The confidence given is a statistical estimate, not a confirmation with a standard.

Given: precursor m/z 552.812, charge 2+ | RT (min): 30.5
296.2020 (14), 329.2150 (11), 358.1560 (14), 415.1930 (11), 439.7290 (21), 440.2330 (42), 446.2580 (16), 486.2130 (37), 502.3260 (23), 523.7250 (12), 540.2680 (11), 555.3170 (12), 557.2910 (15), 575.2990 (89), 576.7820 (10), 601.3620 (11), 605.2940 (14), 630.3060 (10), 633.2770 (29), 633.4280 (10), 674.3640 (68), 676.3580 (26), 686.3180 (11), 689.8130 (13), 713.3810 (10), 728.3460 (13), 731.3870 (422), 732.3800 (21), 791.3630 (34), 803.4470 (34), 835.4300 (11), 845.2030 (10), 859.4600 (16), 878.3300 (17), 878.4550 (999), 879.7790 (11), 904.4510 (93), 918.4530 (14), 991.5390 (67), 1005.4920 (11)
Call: LIFGVEEAVK (0.99)
Modifications: none
Monoisotopic mass: 1103.6227 Da
Share of listed intensity explained: 74%
Cleavages seen: 6 of 9
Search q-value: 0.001
Precursor neutral mass: 1103.609 Da
Fragment annotation:
358.16  int(VEE)
439.73  y8 2+
446.26  y4
557.29  y5-H2O
575.30  y5
674.36  y6
713.38  y7-H2O
731.39  y7
878.46  y8
991.54  y9

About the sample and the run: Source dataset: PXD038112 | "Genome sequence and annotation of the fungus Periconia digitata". The sample was taken from Periconia digitata. Recorded for this sample: strain: Y3 (CNCM I-4278); material: mycelium. Enzymatic digestion was performed using trypsin. The peptides were measured on timsTOF Pro.